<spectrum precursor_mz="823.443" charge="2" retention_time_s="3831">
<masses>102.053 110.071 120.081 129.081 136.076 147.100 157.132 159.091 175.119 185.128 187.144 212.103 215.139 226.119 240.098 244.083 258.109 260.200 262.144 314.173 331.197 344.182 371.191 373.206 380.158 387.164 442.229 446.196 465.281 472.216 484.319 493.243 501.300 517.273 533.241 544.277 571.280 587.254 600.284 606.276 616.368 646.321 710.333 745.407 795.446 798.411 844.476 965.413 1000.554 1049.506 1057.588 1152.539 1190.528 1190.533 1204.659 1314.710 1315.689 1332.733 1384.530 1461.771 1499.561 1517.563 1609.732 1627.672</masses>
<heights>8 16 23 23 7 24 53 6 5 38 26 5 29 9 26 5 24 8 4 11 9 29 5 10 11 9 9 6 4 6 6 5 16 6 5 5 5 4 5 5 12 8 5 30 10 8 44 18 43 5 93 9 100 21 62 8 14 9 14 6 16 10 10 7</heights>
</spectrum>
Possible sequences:
- AIEQFGGVVEDQLLK 99%
Calculated monoisotopic mass: 1644.8723 Da
Cleavages seen: 9 of 14
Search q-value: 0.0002
Protein: Very long-chain specific acyl-CoA dehydrogenase, mitochondrial (ACADVL, A0AAD8CLM6)
Location: 543-557
Interpreted peaks: 120.081: immonium F; 157.132: a2; 185.128: b2; 240.098: internal-EQ-H2O; 258.109: internal-EQ; 260.200: y2; 314.173: b3; 371.191: internal-IEQ; 442.229: b4; 484.319: y4-NH3; 571.280: b5-H2O; 616.368: y5; 646.321: b6; 745.407: y6; 844.476: y7; 1000.554: y9; 1057.588: y10; 1204.659: y11; 1314.710: y12-H2O; 1315.689: y12-NH3; 1332.733: y12; 1461.771: y13

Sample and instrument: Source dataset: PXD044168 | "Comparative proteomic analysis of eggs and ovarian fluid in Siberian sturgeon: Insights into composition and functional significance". This one is from Acipenser baerii. Digest: trypsin. The instrument in this experiment was Orbitrap Exploris 480.